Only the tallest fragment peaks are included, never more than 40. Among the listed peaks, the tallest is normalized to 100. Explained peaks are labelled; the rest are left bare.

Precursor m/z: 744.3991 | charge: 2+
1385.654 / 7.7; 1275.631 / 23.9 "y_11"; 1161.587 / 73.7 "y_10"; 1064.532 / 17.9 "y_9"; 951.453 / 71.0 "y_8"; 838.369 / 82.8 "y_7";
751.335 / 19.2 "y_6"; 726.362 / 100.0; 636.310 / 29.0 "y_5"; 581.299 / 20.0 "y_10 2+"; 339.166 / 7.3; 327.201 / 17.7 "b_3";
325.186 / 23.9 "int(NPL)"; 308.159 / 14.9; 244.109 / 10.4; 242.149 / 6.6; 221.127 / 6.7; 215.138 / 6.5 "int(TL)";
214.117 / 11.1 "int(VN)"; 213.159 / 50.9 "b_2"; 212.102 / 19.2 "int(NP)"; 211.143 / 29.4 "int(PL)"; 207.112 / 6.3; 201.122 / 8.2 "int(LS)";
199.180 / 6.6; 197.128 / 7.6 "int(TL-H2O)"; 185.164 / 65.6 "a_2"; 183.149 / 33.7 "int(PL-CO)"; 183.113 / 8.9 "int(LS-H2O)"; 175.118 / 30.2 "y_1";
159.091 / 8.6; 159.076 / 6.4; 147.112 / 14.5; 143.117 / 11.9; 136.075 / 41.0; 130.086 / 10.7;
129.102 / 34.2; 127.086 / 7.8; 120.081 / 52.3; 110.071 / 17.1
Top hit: LVNPLLSDC[+57.0215]STLR
Reliability: firm
Could also be: -
Monoisotopic mass: 1486.7814 Da
Matched intensity: 64%
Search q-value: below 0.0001
Neutral mass: 1486.784 Da

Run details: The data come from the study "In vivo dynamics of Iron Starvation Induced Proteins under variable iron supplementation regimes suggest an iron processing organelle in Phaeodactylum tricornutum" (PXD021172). Sample source (organism): Phaeodactylum tricornutum. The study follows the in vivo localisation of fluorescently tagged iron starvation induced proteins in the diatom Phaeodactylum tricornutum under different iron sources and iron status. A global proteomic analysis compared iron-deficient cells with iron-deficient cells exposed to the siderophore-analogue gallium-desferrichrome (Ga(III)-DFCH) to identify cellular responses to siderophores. Experimental condition: material: cells. Proteins were digested with trypsin. The data come from Q Exactive Plus.